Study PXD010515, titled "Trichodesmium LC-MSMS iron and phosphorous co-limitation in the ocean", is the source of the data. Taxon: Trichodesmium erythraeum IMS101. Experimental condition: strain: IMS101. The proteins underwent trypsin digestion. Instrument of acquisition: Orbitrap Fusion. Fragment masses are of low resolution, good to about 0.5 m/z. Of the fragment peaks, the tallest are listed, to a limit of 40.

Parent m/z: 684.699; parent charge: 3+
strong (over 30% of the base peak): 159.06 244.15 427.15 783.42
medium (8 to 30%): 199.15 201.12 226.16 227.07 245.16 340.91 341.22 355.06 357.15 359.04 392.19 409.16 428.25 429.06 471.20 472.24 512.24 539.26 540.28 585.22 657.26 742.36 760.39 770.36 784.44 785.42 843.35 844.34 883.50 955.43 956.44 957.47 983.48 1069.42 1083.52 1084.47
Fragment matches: 244.15 = y(2) +PK, 357.15 = y(3) +I, 472.24 = y(4) +D, 585.22 = y(5) +L, 783.42 = y(7) +PT, 392.19 = y(7)(2+), 983.48 = y(9) +AE, 843.35 = b(7), 956.44 = b(8) +L, 1069.42 = b(9) +L, 226.16 = y(2)-H2O, 227.07 = y(2)-NH3, 355.06 = b(3)-H2O, 159.06 = imm W, 784.44 = y(7) iso1, 957.47 = b(8) iso1
Interpretation: SVWGFHELLAEPTLDIPK
Assignment confidence: 0.90
Formula: C97H146N22O27; Calculated mass: 2051.0728 Da; Explained intensity: 49%; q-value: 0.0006; Protein: Uncharacterized protein (Tery_2479, Q111Y6); Protein positions: 310-327; Precursor neutral mass: 2051.075 Da